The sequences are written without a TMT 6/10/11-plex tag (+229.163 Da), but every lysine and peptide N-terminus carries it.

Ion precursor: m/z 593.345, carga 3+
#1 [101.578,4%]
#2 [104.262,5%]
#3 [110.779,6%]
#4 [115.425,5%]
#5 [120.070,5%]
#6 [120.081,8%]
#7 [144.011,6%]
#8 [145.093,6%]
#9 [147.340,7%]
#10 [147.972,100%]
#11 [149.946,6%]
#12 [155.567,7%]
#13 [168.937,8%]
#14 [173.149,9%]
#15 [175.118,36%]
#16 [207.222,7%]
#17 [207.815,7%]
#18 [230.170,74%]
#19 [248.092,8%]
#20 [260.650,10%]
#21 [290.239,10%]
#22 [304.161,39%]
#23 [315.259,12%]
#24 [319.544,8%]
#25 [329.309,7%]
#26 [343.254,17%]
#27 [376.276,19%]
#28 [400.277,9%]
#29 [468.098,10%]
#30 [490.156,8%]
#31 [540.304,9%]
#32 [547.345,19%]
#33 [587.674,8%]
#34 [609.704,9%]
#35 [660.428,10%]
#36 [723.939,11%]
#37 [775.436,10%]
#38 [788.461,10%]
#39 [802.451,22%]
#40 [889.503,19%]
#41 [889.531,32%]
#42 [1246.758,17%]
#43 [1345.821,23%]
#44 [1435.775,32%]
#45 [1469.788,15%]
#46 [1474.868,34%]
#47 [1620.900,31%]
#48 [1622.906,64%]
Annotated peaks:
| m/z | ion |
|---|---|
| 175.118 | y1 |
| 304.161 | y2 |
| 889.531 | y5 |
| 1435.775 | y10 |
| 343.254 | b1 |
| 400.277 | b2 |
| 547.345 | b3 |
| 660.428 | b4 |
| 889.503 | b6 |
| 1246.758 | b7 |
| 1345.821 | b8 |
| 1474.868 | b9 |
| 315.259 | a1 |
| 587.674 | p-NH3³⁺ |
| 120.081 | immonium F |
| 230.170 | whole tag |
Candidate: IGFLNDKVEER
ID confidence: 99%
Other contenders: nothing close
Calculated monoisotopic mass: 1777.0140 Da; Matched intensity: 47%; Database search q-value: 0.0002; Residues the ladder does not order: N5-D6

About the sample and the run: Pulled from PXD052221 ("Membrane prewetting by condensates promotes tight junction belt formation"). Sample species: Canis lupus familiaris. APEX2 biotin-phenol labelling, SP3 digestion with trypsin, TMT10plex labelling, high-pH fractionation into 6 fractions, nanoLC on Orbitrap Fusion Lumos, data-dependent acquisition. Experimental condition: strain: MDCK-II. Digestion of the proteins employed trypsin. For these measurements the instrument was Orbitrap Fusion Lumos.